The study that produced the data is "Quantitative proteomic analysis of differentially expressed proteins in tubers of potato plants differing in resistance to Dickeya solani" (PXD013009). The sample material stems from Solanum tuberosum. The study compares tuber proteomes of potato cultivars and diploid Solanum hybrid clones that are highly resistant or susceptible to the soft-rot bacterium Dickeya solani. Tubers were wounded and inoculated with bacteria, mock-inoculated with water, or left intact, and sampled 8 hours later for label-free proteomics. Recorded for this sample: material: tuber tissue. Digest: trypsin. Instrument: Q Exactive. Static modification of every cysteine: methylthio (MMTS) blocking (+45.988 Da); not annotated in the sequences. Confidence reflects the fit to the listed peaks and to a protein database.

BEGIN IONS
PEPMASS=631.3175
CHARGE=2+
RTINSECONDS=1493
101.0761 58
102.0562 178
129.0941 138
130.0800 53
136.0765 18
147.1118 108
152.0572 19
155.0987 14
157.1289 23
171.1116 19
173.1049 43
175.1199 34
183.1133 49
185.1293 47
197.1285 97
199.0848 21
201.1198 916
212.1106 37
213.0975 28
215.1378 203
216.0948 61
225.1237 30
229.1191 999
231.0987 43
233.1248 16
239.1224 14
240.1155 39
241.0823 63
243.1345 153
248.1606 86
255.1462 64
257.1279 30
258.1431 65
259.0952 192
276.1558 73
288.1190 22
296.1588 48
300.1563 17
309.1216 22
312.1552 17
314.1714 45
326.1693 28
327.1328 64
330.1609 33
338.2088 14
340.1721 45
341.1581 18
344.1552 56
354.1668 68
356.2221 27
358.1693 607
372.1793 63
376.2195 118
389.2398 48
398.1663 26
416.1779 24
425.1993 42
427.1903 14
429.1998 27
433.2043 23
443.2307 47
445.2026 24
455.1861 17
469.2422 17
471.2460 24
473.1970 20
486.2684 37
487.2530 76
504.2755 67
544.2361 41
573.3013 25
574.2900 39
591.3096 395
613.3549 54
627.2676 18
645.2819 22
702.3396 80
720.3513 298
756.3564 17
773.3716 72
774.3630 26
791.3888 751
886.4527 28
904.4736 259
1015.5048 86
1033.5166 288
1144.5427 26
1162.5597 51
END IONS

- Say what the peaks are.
  imm(E) = 102.0562, y(1) = 147.1118, internal-IA = 185.1293, internal-EI-CO = 215.1378, internal-EI-H2O = 225.1237, b(2) = 229.1191, internal-EI = 243.1345, y(2) = 248.1606, internal-AES = 288.1190, y(5) 2+ = 296.1588, internal-EIA = 314.1714, internal-SQQ = 344.1552, internal-EEI-H2O = 354.1668, internal-QQT = 358.1693, internal-EEI = 372.1793, y(3) = 376.2195, internal-AESQ = 416.1779, internal-SQQT = 445.2026, b(4) = 471.2460, internal-ESQQ = 473.1970, y(4)-H2O = 486.2684, y(4)-NH3 = 487.2530, y(4) = 504.2755, y(5)-H2O = 573.3013, y(5) = 591.3096, y(6)-H2O = 702.3396, y(6) = 720.3513, y(7)-H2O = 773.3716, y(7)-NH3 = 774.3630, y(7) = 791.3888, y(8) = 904.4736, y(9)-H2O = 1015.5048, y(9) = 1033.5166, y(10)-H2O = 1144.5427, y(10) = 1162.5597

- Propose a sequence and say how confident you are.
  VEEIAESQQTK
How sure: 99%

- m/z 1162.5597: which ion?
  Peak at m/z 1162.5597, assigned y(10): the last 10 residues (EEIAESQQTK), charge 1+.

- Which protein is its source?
  RanBD1 domain-containing protein (KY290_033893, A0ABQ7U249), residues 161 to 171; it is shared, with other genes numbering 1.